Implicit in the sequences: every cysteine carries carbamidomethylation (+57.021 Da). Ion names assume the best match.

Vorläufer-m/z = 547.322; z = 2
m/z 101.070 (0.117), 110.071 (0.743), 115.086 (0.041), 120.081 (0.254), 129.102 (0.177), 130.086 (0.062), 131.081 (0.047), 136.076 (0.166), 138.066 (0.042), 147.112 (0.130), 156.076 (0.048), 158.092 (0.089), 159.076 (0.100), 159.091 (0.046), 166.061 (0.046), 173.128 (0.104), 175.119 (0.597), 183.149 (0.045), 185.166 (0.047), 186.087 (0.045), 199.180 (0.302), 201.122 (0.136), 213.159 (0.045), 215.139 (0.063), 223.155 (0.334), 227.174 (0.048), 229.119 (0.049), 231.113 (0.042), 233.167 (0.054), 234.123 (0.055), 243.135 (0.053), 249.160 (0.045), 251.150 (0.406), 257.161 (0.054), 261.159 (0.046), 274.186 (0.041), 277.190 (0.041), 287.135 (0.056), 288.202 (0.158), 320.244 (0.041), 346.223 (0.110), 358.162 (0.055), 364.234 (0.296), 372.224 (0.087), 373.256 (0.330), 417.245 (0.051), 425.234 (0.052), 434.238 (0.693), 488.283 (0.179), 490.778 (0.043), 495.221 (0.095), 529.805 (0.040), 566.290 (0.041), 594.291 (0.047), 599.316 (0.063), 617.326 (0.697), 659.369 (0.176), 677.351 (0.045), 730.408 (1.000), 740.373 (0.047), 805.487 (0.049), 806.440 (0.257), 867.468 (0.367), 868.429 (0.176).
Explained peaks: 175.119 [y1 +R] | 274.186 [y2 +V] | 373.256 [y3 +V] | 488.283 [y4 +D] | 617.326 [y5 +E] | 730.408 [y6 +L] | 867.468 [y7 +H] | 434.238 [y7^2] | 490.778 [y8^2 +L] | 227.174 [b2 +LL] | 364.234 [b3 +H] | 158.092 [y1-17] | 257.161 [y2-17] | 599.316 [y5-18] | 425.234 [y7-18^2] | 346.223 [b3-18] | 199.180 [a2] | 215.139 [int. LE-28] | 223.155 [int. LH-28] | 243.135 [int. LE] | 251.150 [int. LH] | 358.162 [int. LED] | 495.221 [int. HLED] | 110.071 [imm(H)]
Possible identities:
* LLHLEDVVR | 99%
Molecular formula: C49H84N14O14; Calculated mass: 1092.6291 Da; Explained intensity: 67%; Cleavages seen: 8 of 8; Order taken from the database: none

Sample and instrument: Recorded for this sample: run type: standard. The peptide ions were fragmented by HCD. The peptides are synthetic standards.